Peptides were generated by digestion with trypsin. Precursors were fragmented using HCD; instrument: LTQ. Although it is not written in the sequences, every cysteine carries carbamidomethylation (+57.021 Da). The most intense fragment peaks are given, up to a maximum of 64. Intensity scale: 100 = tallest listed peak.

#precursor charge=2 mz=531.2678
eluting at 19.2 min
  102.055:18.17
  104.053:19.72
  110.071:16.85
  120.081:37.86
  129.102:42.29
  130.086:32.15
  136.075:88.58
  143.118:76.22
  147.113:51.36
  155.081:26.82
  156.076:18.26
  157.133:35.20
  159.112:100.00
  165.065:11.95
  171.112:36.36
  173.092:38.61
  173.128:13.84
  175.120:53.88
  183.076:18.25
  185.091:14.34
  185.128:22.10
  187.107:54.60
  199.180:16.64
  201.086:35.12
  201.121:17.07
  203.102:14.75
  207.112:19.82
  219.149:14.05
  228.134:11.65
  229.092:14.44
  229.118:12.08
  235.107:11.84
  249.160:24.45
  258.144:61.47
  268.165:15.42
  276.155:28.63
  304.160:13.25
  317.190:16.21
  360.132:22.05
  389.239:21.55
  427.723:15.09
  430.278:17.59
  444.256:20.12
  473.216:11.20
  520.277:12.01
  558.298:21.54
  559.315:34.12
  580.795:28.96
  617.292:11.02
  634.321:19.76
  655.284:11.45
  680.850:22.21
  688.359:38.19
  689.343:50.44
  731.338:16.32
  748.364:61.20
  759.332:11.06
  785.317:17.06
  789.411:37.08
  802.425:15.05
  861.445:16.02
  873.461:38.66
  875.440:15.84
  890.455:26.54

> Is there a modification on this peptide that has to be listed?
None.

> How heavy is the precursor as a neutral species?
1060.521 Da, the result of (m/z minus 1.00728) times 2.

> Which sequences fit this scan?
#1 EAINNMIEK: very strong

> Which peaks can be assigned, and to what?
y2-H2O at 258.144, y6 at 748.364, y1 at 147.113, y1-H2O at 129.102, a2 at 173.092, b2 at 201.086, y1-NH3 at 130.086, y2 at 276.155, internal NNM at 360.132, y3 at 389.239, y5 at 634.321, M immonium at 104.053, b2-H2O at 183.076, a1 at 102.055, y6-NH3 at 731.338, y7 at 861.445, y4 at 520.277, b6-H2O at 655.284, internal INNM at 473.216, y5-NH3 at 617.292

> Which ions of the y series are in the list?
y1, y2, y3, y4, y5, y6 and y7.

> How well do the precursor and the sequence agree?
The mass error is -1.2 ppm, as the calculated m/z is 531.2684.